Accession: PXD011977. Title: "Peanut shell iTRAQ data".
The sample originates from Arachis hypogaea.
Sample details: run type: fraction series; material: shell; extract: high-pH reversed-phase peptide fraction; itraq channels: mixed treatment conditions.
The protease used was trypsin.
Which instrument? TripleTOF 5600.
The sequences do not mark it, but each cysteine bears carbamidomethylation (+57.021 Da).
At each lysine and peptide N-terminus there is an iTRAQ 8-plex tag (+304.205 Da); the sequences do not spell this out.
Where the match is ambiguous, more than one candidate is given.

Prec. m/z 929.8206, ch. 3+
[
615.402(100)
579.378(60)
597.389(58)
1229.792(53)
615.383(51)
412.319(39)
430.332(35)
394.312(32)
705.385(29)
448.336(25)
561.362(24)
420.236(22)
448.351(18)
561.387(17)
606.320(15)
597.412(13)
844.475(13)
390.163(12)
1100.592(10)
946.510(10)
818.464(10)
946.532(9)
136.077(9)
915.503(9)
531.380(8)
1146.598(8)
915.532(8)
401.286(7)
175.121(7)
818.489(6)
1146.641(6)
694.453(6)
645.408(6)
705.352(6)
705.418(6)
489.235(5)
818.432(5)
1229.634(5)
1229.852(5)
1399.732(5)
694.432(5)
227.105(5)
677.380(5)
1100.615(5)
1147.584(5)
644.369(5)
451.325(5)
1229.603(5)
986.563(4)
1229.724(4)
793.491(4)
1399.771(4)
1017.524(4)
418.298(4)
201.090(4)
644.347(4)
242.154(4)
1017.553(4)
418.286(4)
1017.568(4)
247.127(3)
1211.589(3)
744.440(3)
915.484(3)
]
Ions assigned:
ion	m/z
b3	705.385
b1	420.236
b2	606.320
y7	844.475
b4	818.464
b5	946.532
b7	1146.598
y8	915.532
y3	401.286
y1	175.121
y11	1229.634
a3	677.380
y10	1100.615
y5	644.369
y9	986.563
y13	1399.771
b6	1017.568
Top hit: DWVIQAELEGIENAATVQDLIR 0.99
Modifications: only the fixed ones
Chemical formula: C116[13C]7H199N32[15N]O40
Precursor mass error: -12.8 ppm
Matched intensity: 18%
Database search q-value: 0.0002
Organism: Arachis hypogaea